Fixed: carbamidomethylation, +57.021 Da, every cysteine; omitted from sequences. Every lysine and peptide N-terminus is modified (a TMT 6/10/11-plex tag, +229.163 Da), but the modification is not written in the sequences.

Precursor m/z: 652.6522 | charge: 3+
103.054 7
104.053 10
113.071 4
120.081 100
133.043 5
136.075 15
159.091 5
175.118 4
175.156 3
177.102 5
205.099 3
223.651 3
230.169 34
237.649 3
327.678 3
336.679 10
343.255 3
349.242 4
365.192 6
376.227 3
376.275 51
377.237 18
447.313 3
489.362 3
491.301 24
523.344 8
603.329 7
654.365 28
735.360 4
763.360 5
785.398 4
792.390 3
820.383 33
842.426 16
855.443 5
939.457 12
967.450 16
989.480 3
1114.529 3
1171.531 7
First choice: FPECGFFGMYDK - secure
Modified residues: only the fixed ones
Mass error: -0.8 ppm
Matched intensity: 83%
Bond coverage: 10 of 11
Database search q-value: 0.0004
Neutral mass: 1954.935 Da
Peaks accounted for: 104.053 -> imm. M | 120.081 -> imm. F | 133.043 -> imm. C(cam) | 136.075 -> imm. Y | 230.169 -> whole tag | 349.242 -> a(1) | 376.275 -> y(1) | 377.237 -> b(1) | 491.301 -> y(2) | 603.329 -> b(3) | 654.365 -> y(3) | 763.360 -> b(4) | 785.398 -> y(4) | 792.390 -> a(5) | 820.383 -> b(5) | 842.426 -> y(5) | 939.457 -> a(6) | 967.450 -> b(6) | 989.480 -> y(6) | 1114.529 -> b(7) | 1171.531 -> b(8)

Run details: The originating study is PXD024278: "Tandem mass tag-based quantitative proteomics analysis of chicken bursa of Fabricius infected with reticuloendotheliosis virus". The sample was taken from Gallus gallus. Sample conditions: strain: specific-pathogen-free chicken; material: bursa of Fabricius; fraction: 5. Proteolysis: trypsin. Measured on Q Exactive Plus (HCD).